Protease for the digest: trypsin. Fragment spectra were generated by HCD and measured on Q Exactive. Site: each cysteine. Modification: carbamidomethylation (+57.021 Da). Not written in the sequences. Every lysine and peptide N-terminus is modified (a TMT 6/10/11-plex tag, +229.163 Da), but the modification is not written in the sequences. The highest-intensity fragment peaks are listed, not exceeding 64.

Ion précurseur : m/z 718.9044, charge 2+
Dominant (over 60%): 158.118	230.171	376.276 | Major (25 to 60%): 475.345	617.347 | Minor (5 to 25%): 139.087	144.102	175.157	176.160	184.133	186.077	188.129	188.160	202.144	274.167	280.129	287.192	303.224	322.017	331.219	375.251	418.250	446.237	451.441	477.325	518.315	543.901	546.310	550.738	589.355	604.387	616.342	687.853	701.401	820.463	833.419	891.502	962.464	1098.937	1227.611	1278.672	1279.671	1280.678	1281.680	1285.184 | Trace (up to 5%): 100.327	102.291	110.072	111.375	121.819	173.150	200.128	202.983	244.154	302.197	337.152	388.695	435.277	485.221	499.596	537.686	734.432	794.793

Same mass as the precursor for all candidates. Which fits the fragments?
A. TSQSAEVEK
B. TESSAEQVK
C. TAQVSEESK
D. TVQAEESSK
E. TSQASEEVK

E, peptide TSQASEEVK. Matched b and y fragment ions: 7 for A, 4 for B, 2 for C, 2 for D and 11 for E.

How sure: almost certain, 99%
Fragment annotation:
230.171  tag ion
303.224  a1
331.219  b1
376.276  y1
418.250  b2
475.345  y2
518.315  a3
546.310  b3
589.355  a4
604.387  y3
617.347  b4
820.463  y5
833.419  b6
891.502  y6
962.464  b7